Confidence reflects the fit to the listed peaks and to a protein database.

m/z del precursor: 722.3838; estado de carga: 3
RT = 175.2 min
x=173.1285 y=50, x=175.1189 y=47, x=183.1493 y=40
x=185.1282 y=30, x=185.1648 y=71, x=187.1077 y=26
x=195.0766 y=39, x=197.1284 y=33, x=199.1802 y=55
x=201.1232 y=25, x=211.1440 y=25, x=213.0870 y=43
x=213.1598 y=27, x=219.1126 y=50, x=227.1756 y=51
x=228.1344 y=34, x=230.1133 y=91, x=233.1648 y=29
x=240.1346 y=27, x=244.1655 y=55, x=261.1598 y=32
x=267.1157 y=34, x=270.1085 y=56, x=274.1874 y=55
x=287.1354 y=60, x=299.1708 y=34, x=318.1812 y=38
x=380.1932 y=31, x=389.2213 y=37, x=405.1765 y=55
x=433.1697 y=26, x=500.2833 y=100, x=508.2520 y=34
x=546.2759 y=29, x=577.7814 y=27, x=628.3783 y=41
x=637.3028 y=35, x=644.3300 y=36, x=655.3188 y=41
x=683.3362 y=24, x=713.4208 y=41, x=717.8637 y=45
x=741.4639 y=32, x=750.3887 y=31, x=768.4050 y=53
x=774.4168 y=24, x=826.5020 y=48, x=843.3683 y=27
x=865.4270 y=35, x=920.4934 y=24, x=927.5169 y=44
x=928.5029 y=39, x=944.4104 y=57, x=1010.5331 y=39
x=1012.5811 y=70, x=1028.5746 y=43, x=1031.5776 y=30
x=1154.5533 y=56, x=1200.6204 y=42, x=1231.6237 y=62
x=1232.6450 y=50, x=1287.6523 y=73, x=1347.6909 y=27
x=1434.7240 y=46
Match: TQGFLALFSGDTGEIKPEVR (probable, 90%)
PTMs: none | Chemical formula: C97H153N25O31 | Calculated mass: 2164.1164 Da | Error: +6.1 ppm | Share of listed intensity explained: 33% | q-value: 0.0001 | Protein: RuvB-like helicase (RUVBL2, A0A674HCS6) | Location: 252-271 | Taxon: Taeniopygia guttata | Precursor neutral mass: 2164.130 Da | Order not fixed by the main ion series: T1-Q2, F4-L7, G10-D11, T12-E14, P17-E18
Labelled peaks:
175.1189 → y1
213.0870 → b2-NH3
230.1133 → b2
270.1085 → b3-NH3
274.1874 → y2
287.1354 → b3
318.1812 → internal-GFL
389.2213 → internal-GFLA
500.2833 → y4
628.3783 → y5
644.3300 → y12^2+
717.8637 → y13^2+
741.4639 → y6
1028.5746 → y9
1200.6204 → y11
1287.6523 → y12
1434.7240 → y13

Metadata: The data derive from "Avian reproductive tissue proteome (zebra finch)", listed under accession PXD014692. Taxonomy: Taeniopygia guttata. Recorded for this sample: run type: fraction series; extract: RIPA buffer protein extract, SDS-PAGE in-gel tryptic digest. For digestion, trypsin was used. MS instrument: Q Exactive | fragmentation: HCD.